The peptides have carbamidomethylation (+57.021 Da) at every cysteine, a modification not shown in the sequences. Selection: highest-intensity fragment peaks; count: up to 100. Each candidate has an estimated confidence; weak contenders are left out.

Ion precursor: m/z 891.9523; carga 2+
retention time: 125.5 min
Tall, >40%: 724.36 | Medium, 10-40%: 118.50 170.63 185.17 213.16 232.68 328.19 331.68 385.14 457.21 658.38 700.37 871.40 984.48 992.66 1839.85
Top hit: VLDVGDSLIM[+15.9949]PGIVDSH
Match probability: 0.90
Elemental formula: C77H127N19O27S | Monoisotopic mass: 1781.8870 Da | Mass error: +1.7 ppm | Share of listed intensity explained: 64% | Cleavages seen: 6 of 16 | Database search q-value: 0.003 | Source protein: allantoinase (zgc:103559, A0AB13ABT0) | Location: 50-66 | Measured neutral mass: 1781.890 Da
What each peak is: {"185.17": "a2", "213.16": "b2", "328.19": "b3", "457.21": "y4", "724.36": "y7", "871.40": "y8", "984.48": "y9"}

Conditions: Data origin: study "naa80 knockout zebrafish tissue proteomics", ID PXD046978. Material from Danio rerio was analysed. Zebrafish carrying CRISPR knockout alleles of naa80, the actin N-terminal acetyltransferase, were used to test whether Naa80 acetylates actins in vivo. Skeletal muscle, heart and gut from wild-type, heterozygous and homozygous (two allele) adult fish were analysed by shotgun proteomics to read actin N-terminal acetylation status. Sample conditions: material: gut; genotype: wild type. Digestion was done with trypsin. These are HCD spectra acquired on Orbitrap Exploris 480.